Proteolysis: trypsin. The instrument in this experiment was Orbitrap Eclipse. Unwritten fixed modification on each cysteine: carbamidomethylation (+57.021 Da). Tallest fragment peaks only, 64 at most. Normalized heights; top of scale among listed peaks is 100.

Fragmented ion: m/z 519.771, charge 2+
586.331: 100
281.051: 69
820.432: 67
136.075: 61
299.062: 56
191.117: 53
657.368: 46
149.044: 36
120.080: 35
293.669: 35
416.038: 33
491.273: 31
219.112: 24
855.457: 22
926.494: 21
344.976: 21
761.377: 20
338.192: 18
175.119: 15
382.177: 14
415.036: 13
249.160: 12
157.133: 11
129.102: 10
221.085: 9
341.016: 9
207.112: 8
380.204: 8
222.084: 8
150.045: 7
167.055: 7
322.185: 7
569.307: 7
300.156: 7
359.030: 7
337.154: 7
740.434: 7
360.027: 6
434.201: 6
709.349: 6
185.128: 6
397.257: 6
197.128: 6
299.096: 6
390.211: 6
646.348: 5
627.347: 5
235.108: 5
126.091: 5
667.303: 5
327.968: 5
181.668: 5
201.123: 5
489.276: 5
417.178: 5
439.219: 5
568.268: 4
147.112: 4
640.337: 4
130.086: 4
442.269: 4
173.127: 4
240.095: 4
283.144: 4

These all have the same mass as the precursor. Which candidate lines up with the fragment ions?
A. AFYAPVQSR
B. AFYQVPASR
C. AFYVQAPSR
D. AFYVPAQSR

A, namely AFYAPVQSR. In terms of matched b and y ions, the counts are 9 for A, 5 for B, 5 for C and 6 for D.

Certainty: high, 99%
Identified fragments: 120.080 = immonium F | 136.075 = immonium Y | 175.119 = y1 | 191.117 = a2 | 197.128 = PV internal | 207.112 = YA-CO internal | 219.112 = b2 | 235.108 = YA internal | 293.669 = y5++ | 382.177 = b3 | 390.211 = y3 | 489.276 = y4 | 569.307 = y5-NH3 | 586.331 = y5 | 640.337 = y6-NH3 | 657.368 = y6 | 820.432 = y7
Looks chimeric with: IADLTEHLK [z=2] - 147.112 = y1 | 185.128 = b2 | 300.156 = b3 | 397.257 = y3 | 627.347 = y5 | 740.434 = y6 | 855.457 = y7 | 926.494 = y8